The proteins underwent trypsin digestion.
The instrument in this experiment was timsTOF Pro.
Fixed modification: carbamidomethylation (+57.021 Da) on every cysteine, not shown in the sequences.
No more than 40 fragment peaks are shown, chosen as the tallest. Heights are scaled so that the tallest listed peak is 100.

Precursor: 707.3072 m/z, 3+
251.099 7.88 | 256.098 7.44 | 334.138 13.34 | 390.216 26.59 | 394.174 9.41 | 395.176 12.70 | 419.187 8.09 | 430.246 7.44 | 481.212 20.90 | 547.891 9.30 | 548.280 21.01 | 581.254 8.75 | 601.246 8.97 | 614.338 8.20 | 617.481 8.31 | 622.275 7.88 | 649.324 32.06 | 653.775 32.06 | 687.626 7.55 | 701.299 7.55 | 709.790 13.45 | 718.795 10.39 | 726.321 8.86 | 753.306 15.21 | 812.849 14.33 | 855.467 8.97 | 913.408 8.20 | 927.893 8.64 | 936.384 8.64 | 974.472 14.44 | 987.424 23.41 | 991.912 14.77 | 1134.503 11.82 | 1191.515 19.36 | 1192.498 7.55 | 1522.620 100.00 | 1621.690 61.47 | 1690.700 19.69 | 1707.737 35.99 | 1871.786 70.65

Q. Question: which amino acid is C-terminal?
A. Lysine (K)

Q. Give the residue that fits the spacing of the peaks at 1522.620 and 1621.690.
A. Observed 99.070, residue mass 99.068, matched to valine (V).

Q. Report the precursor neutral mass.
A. Result 2118.900 Da; calc: (m/z − 1.00728) × 3.

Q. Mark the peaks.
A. 390.22: y3+, 548.28: y5+, 649.32: y6+, 974.47: y9+, 1134.50: y10+, 1191.52: y11+, 653.78: y12++, 1522.62: y14+, 1621.69: y15+, 1871.79: y17+, 936.38: y17++, 709.79: y13-NH3++, 753.31: y14-NH3++, 1690.70: y16-H2O+, 927.89: y17-NH3++, 394.17: b3-H2O+, 481.21: b4-H2O+, 701.30: parent-H2O+++

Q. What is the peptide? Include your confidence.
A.
* FTYSVSEDGCTSHTGTWGK | 0.99